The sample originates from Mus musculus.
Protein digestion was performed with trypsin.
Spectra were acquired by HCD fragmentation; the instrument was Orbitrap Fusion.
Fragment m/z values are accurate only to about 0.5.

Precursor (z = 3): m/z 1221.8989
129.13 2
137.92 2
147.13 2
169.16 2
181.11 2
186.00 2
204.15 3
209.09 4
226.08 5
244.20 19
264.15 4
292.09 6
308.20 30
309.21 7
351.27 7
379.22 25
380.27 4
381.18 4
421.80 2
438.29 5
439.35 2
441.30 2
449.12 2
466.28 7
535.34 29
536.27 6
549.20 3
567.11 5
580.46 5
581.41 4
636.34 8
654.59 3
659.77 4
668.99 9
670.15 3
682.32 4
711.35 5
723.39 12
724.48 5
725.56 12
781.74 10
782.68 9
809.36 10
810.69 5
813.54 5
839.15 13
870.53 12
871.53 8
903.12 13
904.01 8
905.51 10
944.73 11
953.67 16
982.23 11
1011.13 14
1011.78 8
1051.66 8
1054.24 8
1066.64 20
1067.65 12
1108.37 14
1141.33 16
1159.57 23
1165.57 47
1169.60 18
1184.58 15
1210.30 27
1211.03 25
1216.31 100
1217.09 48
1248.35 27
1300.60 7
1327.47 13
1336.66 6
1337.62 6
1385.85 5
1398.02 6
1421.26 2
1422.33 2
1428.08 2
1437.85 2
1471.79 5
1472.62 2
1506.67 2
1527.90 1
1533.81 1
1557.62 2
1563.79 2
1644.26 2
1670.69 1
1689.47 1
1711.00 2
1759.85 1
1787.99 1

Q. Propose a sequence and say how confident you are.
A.
1. LGHASTNQSDTSHLLNQTGGSSGEDCPVFSTPGHPK 99%

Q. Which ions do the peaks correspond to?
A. {"147.13": "y1", "244.20": "y2", "381.18": "y3", "438.29": "y4", "535.34": "y5", "636.34": "y6", "723.39": "y7", "870.53": "y8", "1066.64": "y10", "1169.60": "y11", "1557.62": "y15", "1051.66": "y21(2+)", "1108.37": "y22(2+)", "1327.47": "y26(2+)", "1428.08": "y28(2+)", "1165.57": "y34(3+)", "1184.58": "y35(3+)", "308.20": "b3", "379.22": "b4", "466.28": "b5", "809.36": "b8", "1336.66": "b13", "668.99": "b13(2+)", "725.56": "b14(2+)", "781.74": "b15(2+)", "839.15": "b16(2+)", "903.12": "b17(2+)", "953.67": "b18(2+)", "982.23": "b19(2+)", "1054.24": "b21(2+)", "1248.35": "b25(2+)", "944.73": "b18-H2O(2+)", "351.27": "a4", "1159.57": "y34-H2O(3+) or y34-NH3(3+)", "1216.31": "precursor-H2O(3+)", "380.27": "b4+i", "439.35": "y4+i", "536.27": "y5+i", "724.48": "y7+i", "871.53": "y8+i", "1067.65": "y10+i", "1337.62": "b13+i"}